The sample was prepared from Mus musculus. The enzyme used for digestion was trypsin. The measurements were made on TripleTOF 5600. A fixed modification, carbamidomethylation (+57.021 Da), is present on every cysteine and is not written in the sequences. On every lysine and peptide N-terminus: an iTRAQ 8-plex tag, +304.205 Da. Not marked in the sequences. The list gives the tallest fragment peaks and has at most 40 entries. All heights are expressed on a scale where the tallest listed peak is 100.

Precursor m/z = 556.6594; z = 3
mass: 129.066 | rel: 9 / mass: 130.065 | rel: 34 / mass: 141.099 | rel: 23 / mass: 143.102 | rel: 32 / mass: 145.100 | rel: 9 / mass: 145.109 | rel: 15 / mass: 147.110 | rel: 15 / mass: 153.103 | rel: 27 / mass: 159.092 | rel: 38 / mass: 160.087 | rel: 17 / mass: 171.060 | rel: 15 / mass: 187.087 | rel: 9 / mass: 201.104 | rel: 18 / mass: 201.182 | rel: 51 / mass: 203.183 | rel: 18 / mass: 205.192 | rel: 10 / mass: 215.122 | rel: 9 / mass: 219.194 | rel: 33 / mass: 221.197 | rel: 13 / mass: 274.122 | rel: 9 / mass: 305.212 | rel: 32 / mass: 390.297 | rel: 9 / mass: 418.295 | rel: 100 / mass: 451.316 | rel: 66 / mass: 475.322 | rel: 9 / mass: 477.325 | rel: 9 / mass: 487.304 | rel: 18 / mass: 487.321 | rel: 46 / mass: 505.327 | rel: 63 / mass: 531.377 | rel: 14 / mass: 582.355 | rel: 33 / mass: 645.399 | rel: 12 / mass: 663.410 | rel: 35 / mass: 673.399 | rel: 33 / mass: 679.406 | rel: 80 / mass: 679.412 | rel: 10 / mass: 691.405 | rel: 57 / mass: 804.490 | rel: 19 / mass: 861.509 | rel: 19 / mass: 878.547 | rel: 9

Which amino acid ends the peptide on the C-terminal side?
K, that is, lysine.

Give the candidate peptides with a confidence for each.
ISWLGQPMK (99%)

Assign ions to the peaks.
159.092 Imm-W, 305.212 whole tag, 390.297 a1, 418.295 b1, 451.316 y1, 487.321 b2-H2O, 505.327 b2, 582.355 y2, 663.410 a3, 673.399 b3-H2O, 679.412 y3, 691.405 b3, 804.490 b4, 861.509 b5

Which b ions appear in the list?
b1, b2, b3, b4 and b5.